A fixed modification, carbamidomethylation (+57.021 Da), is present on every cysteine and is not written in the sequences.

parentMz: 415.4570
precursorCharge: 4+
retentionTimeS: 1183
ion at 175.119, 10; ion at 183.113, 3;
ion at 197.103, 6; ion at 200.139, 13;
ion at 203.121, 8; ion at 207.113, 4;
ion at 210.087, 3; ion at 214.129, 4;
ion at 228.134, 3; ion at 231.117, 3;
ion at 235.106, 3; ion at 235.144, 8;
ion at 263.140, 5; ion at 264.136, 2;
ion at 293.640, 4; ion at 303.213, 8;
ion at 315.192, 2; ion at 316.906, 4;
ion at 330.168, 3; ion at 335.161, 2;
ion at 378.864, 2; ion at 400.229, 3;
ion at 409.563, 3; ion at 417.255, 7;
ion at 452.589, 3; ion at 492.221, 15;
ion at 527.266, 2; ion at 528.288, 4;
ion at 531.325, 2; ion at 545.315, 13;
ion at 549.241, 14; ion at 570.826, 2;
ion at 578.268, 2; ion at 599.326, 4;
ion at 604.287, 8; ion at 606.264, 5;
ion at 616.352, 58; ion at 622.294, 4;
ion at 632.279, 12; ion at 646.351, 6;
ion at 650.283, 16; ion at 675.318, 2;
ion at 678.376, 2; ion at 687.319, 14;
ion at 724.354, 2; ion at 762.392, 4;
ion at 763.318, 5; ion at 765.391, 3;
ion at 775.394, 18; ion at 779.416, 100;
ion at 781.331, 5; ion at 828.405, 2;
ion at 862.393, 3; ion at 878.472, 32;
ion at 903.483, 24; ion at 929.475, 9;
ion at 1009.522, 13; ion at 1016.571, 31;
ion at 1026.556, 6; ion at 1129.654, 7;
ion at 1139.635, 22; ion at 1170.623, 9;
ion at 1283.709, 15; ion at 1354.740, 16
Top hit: GRYDGTMVYAQNKR
Certainty: 99%
Theoretical neutral mass: 1657.7995 Da
Share of listed intensity explained: 59%
Bonds covered: 11 of 13
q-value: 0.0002
Neutral mass: 1657.799 Da
Labelled peaks: [(175.119, "y1"), (197.103, "b2-NH3"), (203.121, "int. MV-CO"), (207.113, "int. YA-CO"), (214.129, "b2"), (231.117, "int. MV"), (235.106, "int. YA"), (235.144, "int. VY-CO"), (263.140, "int. VY"), (303.213, "y2"), (400.229, "y3-NH3"), (417.255, "y3"), (492.221, "b4"), (528.288, "y4-NH3"), (545.315, "y4"), (549.241, "b5"), (599.326, "y5-NH3"), (616.352, "y5"), (622.294, "a6"), (632.279, "b6-H2O"), (650.283, "b6"), (762.392, "y6-NH3"), (763.318, "b7-H2O"), (779.416, "y6"), (781.331, "b7"), (862.393, "b8-H2O"), (878.472, "y7"), (1009.522, "y8")]

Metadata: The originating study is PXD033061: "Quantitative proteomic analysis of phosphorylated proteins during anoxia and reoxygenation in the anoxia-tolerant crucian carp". Source organism: Carassius carassius. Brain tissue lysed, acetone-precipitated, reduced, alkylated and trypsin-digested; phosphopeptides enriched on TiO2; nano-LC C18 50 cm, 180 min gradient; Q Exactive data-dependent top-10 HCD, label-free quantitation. Conditions of this sample: material: brain; extract: phosphopeptides (TiO2 enrichment). Proteolytic enzyme: trypsin. Instrument of acquisition: Q Exactive.